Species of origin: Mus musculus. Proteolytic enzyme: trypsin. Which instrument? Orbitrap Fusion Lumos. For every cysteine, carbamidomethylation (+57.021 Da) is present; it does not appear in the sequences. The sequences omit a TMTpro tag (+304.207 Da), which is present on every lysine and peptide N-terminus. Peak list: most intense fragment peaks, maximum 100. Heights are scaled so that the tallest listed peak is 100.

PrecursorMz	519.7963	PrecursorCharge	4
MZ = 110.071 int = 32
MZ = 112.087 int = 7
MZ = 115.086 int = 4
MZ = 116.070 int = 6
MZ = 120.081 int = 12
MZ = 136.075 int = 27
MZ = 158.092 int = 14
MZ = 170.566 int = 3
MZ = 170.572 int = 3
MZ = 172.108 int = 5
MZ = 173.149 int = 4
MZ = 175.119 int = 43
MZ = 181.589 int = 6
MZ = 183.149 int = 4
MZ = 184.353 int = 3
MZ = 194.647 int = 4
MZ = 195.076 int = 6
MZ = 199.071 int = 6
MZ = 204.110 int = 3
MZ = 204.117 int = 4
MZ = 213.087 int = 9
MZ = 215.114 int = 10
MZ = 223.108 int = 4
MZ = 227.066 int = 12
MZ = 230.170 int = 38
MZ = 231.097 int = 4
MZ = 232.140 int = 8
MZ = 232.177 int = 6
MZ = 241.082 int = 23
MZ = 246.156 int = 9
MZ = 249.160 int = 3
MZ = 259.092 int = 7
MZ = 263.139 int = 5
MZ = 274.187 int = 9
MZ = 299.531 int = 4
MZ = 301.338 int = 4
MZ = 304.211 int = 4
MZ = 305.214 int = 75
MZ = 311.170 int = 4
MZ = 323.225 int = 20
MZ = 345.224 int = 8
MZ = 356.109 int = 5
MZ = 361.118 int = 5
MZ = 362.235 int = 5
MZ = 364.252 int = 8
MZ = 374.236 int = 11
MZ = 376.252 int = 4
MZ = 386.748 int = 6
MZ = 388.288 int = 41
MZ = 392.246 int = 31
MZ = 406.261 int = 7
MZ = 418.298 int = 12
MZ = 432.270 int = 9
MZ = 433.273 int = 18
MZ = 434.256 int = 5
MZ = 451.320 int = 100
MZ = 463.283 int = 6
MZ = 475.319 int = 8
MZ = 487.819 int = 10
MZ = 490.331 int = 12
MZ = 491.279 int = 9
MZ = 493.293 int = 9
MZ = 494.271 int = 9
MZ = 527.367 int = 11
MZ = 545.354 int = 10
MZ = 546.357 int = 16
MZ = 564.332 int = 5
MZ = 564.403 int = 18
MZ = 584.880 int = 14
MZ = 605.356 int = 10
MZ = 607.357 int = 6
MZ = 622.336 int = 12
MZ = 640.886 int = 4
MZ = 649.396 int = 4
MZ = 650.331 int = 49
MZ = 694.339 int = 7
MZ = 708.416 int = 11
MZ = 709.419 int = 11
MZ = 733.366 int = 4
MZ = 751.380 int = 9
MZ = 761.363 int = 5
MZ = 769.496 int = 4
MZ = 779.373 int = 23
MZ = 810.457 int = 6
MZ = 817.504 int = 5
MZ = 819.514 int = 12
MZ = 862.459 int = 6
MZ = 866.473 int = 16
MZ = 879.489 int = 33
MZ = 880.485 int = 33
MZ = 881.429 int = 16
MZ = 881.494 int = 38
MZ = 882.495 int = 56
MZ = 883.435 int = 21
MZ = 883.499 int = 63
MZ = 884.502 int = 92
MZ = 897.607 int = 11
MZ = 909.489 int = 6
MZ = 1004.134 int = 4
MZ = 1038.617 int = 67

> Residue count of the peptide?
Residues: 10.

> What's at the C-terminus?
Lysine, written K.

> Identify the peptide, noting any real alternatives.
SEEEEDGKLK (very strong)

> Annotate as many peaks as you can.
y1 at 451.320, y2 at 564.403, y4^2 at 527.367, y5^2 at 584.880, y6^2 at 649.396, y6^3 at 433.273, b1 at 392.246, b3 at 650.331, b4 at 779.373, y6-NH3^2 at 640.886, b4-H2O at 761.363, a1 at 364.252, a2 at 493.293, a3 at 622.336, a4 at 751.380, int DGK at 605.356, whole tag at 305.214

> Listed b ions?
b1, b3 and b4.

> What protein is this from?
DNA topoisomerase 1 (Top1, Q04750), residues 167 to 176.